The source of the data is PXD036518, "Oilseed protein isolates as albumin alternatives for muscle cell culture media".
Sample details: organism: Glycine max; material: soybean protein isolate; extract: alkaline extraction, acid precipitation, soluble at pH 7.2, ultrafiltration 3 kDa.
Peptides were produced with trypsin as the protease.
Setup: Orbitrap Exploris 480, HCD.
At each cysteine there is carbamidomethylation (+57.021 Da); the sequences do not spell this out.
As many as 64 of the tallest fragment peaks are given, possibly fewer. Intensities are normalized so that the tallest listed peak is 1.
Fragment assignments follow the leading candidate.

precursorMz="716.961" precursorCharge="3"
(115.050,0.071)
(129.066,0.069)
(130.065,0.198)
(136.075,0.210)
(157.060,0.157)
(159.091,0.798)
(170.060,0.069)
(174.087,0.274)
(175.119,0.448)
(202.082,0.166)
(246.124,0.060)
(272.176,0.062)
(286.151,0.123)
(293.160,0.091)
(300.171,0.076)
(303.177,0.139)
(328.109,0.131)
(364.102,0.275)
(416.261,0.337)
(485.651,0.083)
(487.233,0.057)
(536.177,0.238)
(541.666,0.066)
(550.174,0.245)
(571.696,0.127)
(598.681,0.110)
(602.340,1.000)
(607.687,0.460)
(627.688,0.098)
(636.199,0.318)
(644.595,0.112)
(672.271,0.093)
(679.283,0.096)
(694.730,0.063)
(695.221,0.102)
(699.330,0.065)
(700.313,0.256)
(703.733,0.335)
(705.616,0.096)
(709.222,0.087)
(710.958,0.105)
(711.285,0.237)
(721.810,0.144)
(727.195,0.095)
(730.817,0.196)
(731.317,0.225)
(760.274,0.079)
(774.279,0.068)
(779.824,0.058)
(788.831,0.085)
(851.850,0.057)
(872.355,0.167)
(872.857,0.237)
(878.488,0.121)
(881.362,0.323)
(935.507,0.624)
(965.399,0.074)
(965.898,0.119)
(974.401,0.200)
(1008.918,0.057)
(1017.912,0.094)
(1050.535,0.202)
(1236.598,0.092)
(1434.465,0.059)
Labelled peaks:
y1 +R	175.119
y2 +Q	303.177
y3 +I	416.261
y4 +W	602.340
y6 +YI	878.488
y7 +G	935.507
y8 +D	1050.535
y10 +GE	1236.598
y14++	881.362
y15++ +W	974.401
y16++ +S	1017.912
b2 +NS	202.082
b6	727.195
y2-NH3	286.151
y4-NH3++	293.160
y14-H2O++	872.355
y15-H2O++	965.399
y16-H2O++	1008.918
a2	174.087
precursor-H2O+++	710.958
precursor-NH3+++	711.285
internal-IW-CO	272.176
internal-IW	300.171
Y immonium	136.075
W immonium	159.091
y14-H2O++ isotope	872.857
y15-H2O++ isotope	965.898
Sequence: NSWGEDWGEDGYIWIQR and a calcium ion in place of two protons (+37.947 Da), position not fixed by the fragments (0.90)
Protein: Maturing seed protein (P34, O64458); Measured neutral mass: 2147.861 Da